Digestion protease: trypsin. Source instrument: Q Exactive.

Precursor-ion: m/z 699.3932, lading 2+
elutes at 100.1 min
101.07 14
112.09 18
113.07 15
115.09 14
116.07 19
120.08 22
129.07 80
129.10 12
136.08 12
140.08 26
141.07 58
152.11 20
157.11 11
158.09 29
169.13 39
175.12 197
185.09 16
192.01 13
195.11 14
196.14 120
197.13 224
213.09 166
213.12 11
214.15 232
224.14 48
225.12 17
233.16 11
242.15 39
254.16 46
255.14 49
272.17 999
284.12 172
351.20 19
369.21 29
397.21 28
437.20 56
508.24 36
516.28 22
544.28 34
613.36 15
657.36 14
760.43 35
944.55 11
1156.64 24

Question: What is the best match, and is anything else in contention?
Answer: QLPDALFIIDPR (99%)

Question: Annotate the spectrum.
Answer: a1 = 101.07, imm. R-17 = 112.09, imm. F = 120.08, y1-18 = 157.11, y1-17 = 158.09, y1 = 175.12, internal PD-28 = 185.09, internal PD = 213.09, a2 = 214.15, b2-18 = 224.14, b2-17 = 225.12, b2 = 242.15, y2-18 = 254.16, y2-17 = 255.14, y2 = 272.17, internal PDA = 284.12, internal LPDA = 397.21, b4-17 = 437.20, b5-17 = 508.24, internal PDALF = 544.28, y5 = 613.36, internal PDALFI = 657.36, y6 = 760.43, y8 = 944.55, y10 = 1156.64